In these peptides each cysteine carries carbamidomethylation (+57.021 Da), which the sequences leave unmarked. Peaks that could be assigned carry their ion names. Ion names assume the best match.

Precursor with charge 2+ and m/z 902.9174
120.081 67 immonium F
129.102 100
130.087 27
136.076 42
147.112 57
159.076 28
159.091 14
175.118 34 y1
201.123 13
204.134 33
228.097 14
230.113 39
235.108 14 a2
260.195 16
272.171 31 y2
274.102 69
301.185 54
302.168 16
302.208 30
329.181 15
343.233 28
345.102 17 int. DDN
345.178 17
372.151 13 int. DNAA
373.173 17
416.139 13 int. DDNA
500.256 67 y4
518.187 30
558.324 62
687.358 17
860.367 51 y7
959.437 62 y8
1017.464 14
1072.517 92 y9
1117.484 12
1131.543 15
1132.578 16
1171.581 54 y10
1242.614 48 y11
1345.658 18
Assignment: FDDNAAVIVNMDNNPR
Confidence: almost certain, 99%
Mods: none | Elemental formula: C75H117N23O27S | Theoretical neutral mass: 1803.8210 Da | Precursor mass error: -0.4 ppm | Intensity explained: 41% | Backbone bonds with an ion: 8 of 15 | Protein match: Large ribosomal subunit protein uL14c (rpl14, A0T0I9) | Position in protein: 78-93 | Taxon: Phaeodactylum tricornutum | Residues the ladder does not order: F1-A5, N10-D12

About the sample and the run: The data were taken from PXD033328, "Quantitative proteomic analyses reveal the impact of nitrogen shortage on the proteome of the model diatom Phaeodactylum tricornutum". In terms of species, the sample is from Phaeodactylum tricornutum. Sample conditions: strain: Pt1 CCMP2561; material: cells; time: 7 days. The proteins underwent trypsin digestion. MS instrument: Q Exactive HF | fragmentation: HCD.